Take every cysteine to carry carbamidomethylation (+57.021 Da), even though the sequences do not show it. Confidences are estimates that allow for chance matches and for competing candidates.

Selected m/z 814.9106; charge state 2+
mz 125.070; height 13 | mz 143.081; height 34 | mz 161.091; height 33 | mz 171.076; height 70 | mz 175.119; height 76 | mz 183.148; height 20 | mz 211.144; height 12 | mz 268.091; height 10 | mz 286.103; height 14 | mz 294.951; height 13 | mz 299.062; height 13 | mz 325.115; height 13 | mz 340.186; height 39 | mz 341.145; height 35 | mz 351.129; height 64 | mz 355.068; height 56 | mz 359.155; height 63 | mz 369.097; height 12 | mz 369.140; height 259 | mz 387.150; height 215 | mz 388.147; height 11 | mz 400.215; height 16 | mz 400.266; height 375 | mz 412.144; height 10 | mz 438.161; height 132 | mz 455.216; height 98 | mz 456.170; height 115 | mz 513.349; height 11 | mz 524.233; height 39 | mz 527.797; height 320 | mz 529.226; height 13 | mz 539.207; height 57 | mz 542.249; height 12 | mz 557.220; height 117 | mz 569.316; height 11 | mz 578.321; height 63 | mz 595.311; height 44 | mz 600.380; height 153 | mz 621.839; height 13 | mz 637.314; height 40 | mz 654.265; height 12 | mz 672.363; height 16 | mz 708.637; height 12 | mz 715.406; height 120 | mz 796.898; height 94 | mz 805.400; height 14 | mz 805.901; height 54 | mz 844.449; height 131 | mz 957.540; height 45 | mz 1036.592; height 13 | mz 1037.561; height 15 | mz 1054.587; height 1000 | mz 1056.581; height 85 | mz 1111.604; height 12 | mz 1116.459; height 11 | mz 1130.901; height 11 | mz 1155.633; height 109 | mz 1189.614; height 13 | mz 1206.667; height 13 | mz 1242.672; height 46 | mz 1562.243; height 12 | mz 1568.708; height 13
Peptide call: [-17.0265]-QSSTSTPLEDSIPKR (confidence 99%)
Mass error: +0.8 ppm
Bonds covered: 11 of 14
Source protein: Kinesin-like protein KIF6 (KIF6, Q6ZMV9)
Position in protein: 764-778
Neutral mass: 1627.807 Da
Order taken from the database: Q1-S3, P13-K14
Peak identities: a2 171.076 | y1 175.119 | PL-CO internal 183.148 | PL internal 211.144 | b3-H2O 268.091 | b3 286.103 | PLE internal 340.186 | a4 359.155 | b4-H2O 369.140 | b4 387.150 | y3 400.266 | PLED internal 455.216 | b5-H2O 456.170 | y4 513.349 | y9 2+ 527.797 | b6-H2O 557.220 | y10-H2O 2+ 569.316 | y10 2+ 578.321 | y5 600.380 | y11 2+ 621.839 | b7-H2O 654.265 | y12 2+ 672.363 | y6 715.406 | parent-H2O 2+ 805.901 | y7 844.449 | y8 957.540 | y9-NH3 1037.561 | y9 1054.587 | b11 1116.459 | y10 1155.633 | y11 1242.672

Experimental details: Taxon: Homo sapiens. Protein cleavage by trypsin. Precursor fragmentation: HCD.